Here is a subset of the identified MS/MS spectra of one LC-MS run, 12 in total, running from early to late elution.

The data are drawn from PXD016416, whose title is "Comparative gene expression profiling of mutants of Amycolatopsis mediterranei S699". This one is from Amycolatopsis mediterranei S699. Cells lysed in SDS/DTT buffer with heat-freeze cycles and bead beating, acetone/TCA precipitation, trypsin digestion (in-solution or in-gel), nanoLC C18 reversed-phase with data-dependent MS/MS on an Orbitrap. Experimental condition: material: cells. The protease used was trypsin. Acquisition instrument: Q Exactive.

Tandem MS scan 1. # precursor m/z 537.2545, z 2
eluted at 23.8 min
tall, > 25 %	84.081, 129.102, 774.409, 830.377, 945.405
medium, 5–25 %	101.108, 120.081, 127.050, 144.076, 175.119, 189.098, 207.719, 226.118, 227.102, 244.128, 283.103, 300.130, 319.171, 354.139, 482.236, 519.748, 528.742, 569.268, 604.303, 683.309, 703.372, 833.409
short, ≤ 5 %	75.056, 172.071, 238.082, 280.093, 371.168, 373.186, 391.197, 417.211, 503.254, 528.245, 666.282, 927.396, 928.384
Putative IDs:
1. KDFNSYGSR [99%]
Organism: Amycolatopsis mediterranei; Precursor neutral mass: 1072.494 Da
Explained peaks: {"imm K-NH3": 84.081, "a1": 101.108, "imm F": 120.081, "y1": 175.119, "b2-H2O": 226.118, "b2-NH3": 227.102, "b2": 244.128, "y3": 319.171, "b3-H2O": 373.186, "b3": 391.197, "y4": 482.236, "precursor-H2O²⁺": 528.245, "precursor-NH3²⁺": 528.742, "y5": 569.268, "y6-NH3": 666.282, "y6": 683.309, "y7": 830.377, "y8-H2O": 927.396, "y8-NH3": 928.384, "y8": 945.405}

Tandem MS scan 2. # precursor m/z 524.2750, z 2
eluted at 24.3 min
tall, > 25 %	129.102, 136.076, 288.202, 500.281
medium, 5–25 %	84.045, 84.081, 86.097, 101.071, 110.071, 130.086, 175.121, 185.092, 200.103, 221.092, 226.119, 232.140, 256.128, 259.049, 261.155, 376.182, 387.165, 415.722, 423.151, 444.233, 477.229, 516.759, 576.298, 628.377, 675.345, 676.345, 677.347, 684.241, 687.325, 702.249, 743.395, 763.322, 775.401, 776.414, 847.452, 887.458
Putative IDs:
1. TTAVTVQDGR [90%]
Organism: Amycolatopsis mediterranei; Precursor neutral mass: 1046.535 Da
Explained peaks: {"imm Q-NH3": 84.045, "imm Q": 101.071, "y1": 175.121, "b2-H2O": 185.092, "y2": 232.140, "b3-H2O": 256.128, "y6": 675.345}

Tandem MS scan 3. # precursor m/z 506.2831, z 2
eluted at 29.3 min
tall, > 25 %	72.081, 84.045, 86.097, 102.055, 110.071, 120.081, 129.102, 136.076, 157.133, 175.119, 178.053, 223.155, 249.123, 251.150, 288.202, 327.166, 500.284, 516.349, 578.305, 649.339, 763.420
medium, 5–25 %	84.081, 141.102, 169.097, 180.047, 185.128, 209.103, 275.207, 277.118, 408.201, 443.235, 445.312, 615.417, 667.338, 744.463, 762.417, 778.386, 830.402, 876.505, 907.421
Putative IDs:
1. HLLTDSAVR [90%]
Organism: Amycolatopsis mediterranei; Precursor neutral mass: 1010.552 Da
Explained peaks: {"imm V": 72.081, "imm L/I": 86.097, "imm H": 110.071, "y1": 175.119, "a2": 223.155, "b2": 251.150, "b6-H2O": 649.339, "b6": 667.338}

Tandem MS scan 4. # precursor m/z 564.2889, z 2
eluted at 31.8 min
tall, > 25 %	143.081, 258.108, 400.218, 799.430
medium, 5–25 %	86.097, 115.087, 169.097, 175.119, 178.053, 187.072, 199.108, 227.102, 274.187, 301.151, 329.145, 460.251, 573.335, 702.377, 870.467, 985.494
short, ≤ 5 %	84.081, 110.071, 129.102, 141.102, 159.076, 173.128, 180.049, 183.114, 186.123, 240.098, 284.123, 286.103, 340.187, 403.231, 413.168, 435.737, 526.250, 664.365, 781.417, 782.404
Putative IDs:
1. AADAPEIGEVR [99%]
Organism: Amycolatopsis mediterranei; Precursor neutral mass: 1126.563 Da
Explained peaks: {"imm L/I": 86.097, "a2": 115.087, "internal AP-CO": 141.102, "b2": 143.081, "internal AD-CO": 159.076, "internal AP": 169.097, "y1": 175.119, "internal AD": 187.072, "internal PE-CO": 199.108, "internal PE": 227.102, "b3-H2O": 240.098, "b3": 258.108, "y2": 274.187, "internal DAP": 284.123, "a4": 301.151, "b4": 329.145, "internal PEI": 340.187, "y7²⁺": 400.218, "y3": 403.231, "internal DAPE": 413.168, "y8²⁺": 435.737, "y4": 460.251, "internal PEIGE": 526.250, "y5": 573.335, "y6": 702.377, "y7-H2O": 781.417, "y7-NH3": 782.404, "y7": 799.430, "y8": 870.467, "y9": 985.494}

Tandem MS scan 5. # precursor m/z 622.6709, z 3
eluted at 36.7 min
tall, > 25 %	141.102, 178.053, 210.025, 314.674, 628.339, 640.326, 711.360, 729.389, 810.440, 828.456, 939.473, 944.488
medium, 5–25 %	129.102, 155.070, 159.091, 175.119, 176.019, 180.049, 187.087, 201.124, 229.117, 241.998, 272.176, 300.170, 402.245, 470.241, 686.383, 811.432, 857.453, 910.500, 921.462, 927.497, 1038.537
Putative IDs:
1. EVPKAEDVAVVTPEQVR [90%]
Organism: Amycolatopsis mediterranei; Precursor neutral mass: 1864.991 Da
Explained peaks: {"y1": 175.119, "a2": 201.124, "b2": 229.117, "y5²⁺": 314.674, "y3": 402.245, "b9²⁺": 470.241, "y5": 628.339, "internal PKAEDV": 640.326, "y6": 729.389, "y7-H2O": 810.440, "y7-NH3": 811.432, "y7": 828.456, "y8-NH3": 910.500, "b9-H2O": 921.462, "b9": 939.473, "b10": 1038.537}

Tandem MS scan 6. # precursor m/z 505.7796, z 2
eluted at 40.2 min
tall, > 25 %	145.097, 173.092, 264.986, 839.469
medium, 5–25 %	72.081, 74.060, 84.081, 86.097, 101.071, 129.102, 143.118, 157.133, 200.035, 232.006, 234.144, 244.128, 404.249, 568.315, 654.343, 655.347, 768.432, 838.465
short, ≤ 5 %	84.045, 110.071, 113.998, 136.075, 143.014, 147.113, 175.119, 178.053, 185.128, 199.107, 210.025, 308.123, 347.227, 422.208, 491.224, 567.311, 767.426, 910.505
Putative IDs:
1. TAALSYGLSK [99%]
Organism: Amycolatopsis mediterranei; Precursor neutral mass: 1009.545 Da
Explained peaks: {"a1": 74.060, "imm K-NH3": 84.081, "imm L/I": 86.097, "y1-H2O": 129.102, "imm Y": 136.075, "a2": 145.097, "y1": 147.113, "internal AL-CO": 157.133, "b2": 173.092, "internal AL": 185.128, "y2": 234.144, "b3": 244.128, "internal SYG": 308.123, "y3": 347.227, "y4": 404.249, "y5": 567.311, "y6": 654.343, "y7": 767.426, "y8": 838.465}

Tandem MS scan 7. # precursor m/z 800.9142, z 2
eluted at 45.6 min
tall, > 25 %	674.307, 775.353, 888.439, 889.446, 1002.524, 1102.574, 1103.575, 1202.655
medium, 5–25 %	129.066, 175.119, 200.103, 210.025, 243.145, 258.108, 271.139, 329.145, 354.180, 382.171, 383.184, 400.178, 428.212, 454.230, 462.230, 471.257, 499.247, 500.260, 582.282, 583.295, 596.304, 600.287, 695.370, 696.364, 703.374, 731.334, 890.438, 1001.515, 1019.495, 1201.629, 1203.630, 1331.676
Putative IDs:
1. AAGAEVTLITPDEASR [99%]
Organism: Amycolatopsis mediterranei; Precursor neutral mass: 1599.814 Da
Explained peaks: {"internal AG": 129.066, "y1": 175.119, "b3": 200.103, "a4": 243.145, "internal GAE": 258.108, "b4": 271.139, "internal AGAE": 329.145, "b5-H2O": 382.171, "b5": 400.178, "y4": 462.230, "a6": 471.257, "b6": 499.247, "b7-H2O": 582.282, "b7": 600.287, "y6": 674.307, "b8-H2O": 695.370, "y7": 775.353, "y8": 888.439, "y9": 1001.515, "y10": 1102.574, "y11": 1201.629}

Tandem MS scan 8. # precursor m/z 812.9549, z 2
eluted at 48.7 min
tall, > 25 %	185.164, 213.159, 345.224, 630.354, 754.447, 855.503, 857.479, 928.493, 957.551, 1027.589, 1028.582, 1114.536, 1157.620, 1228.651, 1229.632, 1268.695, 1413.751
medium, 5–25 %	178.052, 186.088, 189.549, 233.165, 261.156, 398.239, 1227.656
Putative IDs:
1. VIGQAEAVQVVADAVR [90%]
Organism: Amycolatopsis mediterranei; Precursor neutral mass: 1623.895 Da
Explained peaks: {"a2": 185.164, "b2": 213.159, "y3": 345.224, "b4": 398.239, "y6": 630.354, "y8": 857.479, "y10": 1027.589, "y12": 1227.656}

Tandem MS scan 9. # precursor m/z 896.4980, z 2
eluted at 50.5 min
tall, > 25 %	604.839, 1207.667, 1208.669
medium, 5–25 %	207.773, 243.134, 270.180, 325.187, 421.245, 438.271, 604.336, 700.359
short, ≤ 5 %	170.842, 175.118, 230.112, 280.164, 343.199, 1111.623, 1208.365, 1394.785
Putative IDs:
1. GVLESVPPITVPAEIDR [90%]
Organism: Amycolatopsis mediterranei; Precursor neutral mass: 1790.981 Da
Explained peaks: {"y1": 175.118, "b3": 270.180, "y11²⁺": 604.336, "y6": 700.359, "y11": 1207.667}

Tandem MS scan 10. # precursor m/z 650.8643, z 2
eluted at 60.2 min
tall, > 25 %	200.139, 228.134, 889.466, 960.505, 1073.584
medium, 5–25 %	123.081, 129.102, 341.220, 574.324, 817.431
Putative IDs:
1. NLLASLDQSLAR [90%]
Organism: Amycolatopsis mediterranei; Precursor neutral mass: 1299.714 Da
Explained peaks: {"a2": 200.139, "b2": 228.134, "b3": 341.220, "y5": 574.324, "y8": 889.466, "y9": 960.505, "y10": 1073.584}

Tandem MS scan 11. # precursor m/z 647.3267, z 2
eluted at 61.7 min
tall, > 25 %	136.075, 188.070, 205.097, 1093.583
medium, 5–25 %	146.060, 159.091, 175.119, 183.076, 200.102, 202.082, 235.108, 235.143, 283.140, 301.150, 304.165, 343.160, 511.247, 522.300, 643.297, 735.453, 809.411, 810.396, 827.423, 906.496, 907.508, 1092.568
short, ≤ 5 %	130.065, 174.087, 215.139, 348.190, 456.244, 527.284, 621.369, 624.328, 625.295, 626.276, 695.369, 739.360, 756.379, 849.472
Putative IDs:
1. NSVGGEVLAYVW [99%]
Organism: Amycolatopsis mediterranei; Precursor neutral mass: 1292.639 Da
Explained peaks: {"imm Y": 136.075, "imm W": 159.091, "a2": 174.087, "b2": 202.082, "y1": 205.097, "internal AY": 235.108, "b3-H2O": 283.140, "b3": 301.150, "y2": 304.165, "internal VGGE": 343.160, "internal LAY": 348.190, "b7-H2O": 625.295, "b7-NH3": 626.276, "b7": 643.297, "b8-NH3": 739.360, "b8": 756.379, "b9-H2O": 809.411, "b9-NH3": 810.396, "b9": 827.423, "y10": 1092.568}

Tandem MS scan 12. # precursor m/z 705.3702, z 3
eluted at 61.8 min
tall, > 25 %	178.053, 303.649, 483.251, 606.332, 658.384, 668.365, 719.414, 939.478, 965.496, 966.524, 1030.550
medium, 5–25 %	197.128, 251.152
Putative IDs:
1. HLVAAGGLIDSDPEAALEHAK [90%]
Organism: Amycolatopsis mediterranei; Precursor neutral mass: 2113.089 Da
Explained peaks: {"b2": 251.152, "y9²⁺": 483.251, "b7": 606.332, "y6": 668.365, "b8": 719.414, "y9": 965.496}